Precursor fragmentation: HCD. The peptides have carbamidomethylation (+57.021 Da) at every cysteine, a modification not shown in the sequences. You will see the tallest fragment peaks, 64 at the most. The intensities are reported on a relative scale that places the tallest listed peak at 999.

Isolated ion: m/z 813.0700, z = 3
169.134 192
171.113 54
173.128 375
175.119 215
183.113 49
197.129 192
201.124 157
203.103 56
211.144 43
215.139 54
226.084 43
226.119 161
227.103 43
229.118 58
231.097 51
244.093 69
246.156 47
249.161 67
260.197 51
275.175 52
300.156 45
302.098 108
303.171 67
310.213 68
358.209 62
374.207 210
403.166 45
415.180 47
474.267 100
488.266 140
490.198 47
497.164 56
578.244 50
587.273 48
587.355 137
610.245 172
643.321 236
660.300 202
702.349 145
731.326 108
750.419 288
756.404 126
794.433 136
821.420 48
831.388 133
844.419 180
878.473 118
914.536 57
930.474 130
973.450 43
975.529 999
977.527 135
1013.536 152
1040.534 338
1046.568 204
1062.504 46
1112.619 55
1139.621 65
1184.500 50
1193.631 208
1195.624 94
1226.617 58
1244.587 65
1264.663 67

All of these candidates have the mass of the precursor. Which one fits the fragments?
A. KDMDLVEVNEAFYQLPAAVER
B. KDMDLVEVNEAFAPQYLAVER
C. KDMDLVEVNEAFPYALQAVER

Choose B, KDMDLVEVNEAFAPQYLAVER.

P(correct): 90%
Peak labels: {"975.53": "y(8)", "750.42": "y(6)", "175.12": "y(1)", "1193.63": "y(10)", "1046.57": "y(9)", "226.12": "b(2)-H2O", "201.12": "int(DL-CO)", "702.35": "b(6)", "488.27": "y(8)^2", "587.36": "y(5)", "831.39": "b(7)", "930.47": "b(8)", "878.47": "y(7)", "474.27": "y(4)", "244.09": "int(NE)", "1264.66": "y(11)", "1244.59": "b(11)", "229.12": "int(DL)", "171.11": "int(AV)", "587.27": "b(10)^2", "490.20": "b(4)", "300.16": "int(AVE)", "226.08": "int(NE-H2O)", "227.10": "b(2)-NH3"}